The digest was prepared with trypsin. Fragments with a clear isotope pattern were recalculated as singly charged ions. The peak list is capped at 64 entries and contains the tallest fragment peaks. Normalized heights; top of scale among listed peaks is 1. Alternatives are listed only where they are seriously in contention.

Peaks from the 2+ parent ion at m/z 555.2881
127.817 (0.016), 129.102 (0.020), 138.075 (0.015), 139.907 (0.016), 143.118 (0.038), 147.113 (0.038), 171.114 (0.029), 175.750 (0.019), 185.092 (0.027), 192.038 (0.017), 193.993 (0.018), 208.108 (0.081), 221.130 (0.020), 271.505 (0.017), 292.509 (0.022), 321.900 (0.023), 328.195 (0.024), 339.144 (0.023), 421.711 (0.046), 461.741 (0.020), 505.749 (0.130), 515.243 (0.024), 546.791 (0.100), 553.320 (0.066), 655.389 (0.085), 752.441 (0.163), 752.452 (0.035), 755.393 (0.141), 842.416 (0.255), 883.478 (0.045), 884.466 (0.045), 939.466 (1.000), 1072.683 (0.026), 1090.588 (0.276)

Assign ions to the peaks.
143.118 [a2] | 171.114 [b2] | 185.092 [int. PS] | 421.711 [y7(2+)] | 505.749 [y9(2+)] | 553.320 [y4] | 755.393 [y6] | 842.416 [y7] | 939.466 [y8]

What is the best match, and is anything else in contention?
1. VAPSSDLHQR (0.98)